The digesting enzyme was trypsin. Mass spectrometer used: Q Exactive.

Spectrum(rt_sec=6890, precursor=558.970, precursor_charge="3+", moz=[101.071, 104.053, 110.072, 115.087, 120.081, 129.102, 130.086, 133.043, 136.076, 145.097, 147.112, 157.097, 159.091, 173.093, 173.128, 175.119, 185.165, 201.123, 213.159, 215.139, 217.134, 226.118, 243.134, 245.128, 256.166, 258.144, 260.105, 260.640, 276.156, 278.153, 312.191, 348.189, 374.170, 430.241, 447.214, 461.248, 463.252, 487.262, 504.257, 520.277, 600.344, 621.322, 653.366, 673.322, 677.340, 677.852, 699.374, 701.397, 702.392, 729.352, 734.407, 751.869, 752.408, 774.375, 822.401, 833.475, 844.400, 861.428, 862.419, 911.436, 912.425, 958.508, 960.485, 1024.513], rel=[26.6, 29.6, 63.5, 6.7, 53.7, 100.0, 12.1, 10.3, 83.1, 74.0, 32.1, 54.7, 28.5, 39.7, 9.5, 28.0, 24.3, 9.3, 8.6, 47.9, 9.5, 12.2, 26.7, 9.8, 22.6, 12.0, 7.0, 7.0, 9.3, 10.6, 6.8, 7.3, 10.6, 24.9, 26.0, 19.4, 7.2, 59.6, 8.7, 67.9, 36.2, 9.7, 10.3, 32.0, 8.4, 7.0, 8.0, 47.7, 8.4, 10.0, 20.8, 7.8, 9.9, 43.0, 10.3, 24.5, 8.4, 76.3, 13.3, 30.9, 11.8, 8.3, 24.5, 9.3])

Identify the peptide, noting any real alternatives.
LEENDKLVLTPFEK, almost certain, 99%

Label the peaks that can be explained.
147.112 = y1, 276.156 = y2, 520.277 = y4, 260.640 = y4++, 621.322 = y5, 734.407 = y6, 833.475 = y7, 243.134 = b2, 729.352 = b6, 129.102 = y1-H2O, 130.086 = y1-NH3, 258.144 = y2-H2O, 215.139 = a2, 312.191 = int. LTP, 374.170 = int. PFE, 120.081 = imm(F)

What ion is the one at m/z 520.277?
m/z 520.277 is identified as y4, representing the last 4 residues (PFEK), charge 1+.